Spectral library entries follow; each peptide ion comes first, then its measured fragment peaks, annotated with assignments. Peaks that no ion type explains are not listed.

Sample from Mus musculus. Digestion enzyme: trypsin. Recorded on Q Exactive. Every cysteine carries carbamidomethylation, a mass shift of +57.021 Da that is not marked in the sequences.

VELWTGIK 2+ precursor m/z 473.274
```
84.04=0.22 = imm. E-H2O
84.08=0.39 = imm. K-NH3
86.10=1.00 = imm. L/I
102.05=0.23 = imm. E
129.10=0.39 = y1-H2O+
130.09=0.09 = y1-NH3+
147.11=0.16 = y1+
159.09=0.13 = imm. W
201.12=0.63 = a2+
229.12=0.46 = b2+
260.20=0.05 = y2+
317.22=0.15 = y3+
345.16=0.02 = int. WTG
418.26=0.28 = y4+
458.23=0.05 = int. LWTG
604.35=0.20 = y5+
717.42=0.45 = y6+
846.47=0.20 = y7+
```
Confidence: high

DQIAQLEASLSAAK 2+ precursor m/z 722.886
```
84.04=0.18 = imm. E-H2O
84.08=0.26 = imm. K-NH3
86.10=0.71 = imm. L/I
88.04=0.13 = a1+
101.07=0.08 = imm. Q
102.05=0.11 = imm. E
129.10=0.25 = y1-H2O+
147.11=0.04 = y1+
200.10=0.03 = int. AQ
200.14=0.03 = y2-H2O+
216.10=0.04 = a2+
226.08=0.07 = b2-H2O+
227.06=0.08 = b2-NH3+
244.09=1.00 = b2+
357.18=0.24 = b3+
376.21=0.12 = y4+
428.21=0.07 = b4+
576.33=0.04 = y6+
647.38=0.08 = y7+
776.42=0.16 = y8+
889.50=0.17 = y9+
1000.53=0.04 = y10-NH3+
1017.56=0.10 = y10+
```
Confidence: high